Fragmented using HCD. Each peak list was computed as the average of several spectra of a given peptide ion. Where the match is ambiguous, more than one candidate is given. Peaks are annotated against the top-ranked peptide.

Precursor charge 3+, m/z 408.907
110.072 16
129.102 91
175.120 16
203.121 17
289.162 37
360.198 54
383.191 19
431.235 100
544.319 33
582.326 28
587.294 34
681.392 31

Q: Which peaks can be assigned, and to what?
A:
175.12,y1 +R
289.16,y3 +GG
360.20,y4 +A
431.24,y5 +A
544.32,y6 +L
582.33,b6
681.39,b7 +V
383.19,internal PGEV

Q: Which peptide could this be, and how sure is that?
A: {"VAKPGEVLAAGGR": 0.99}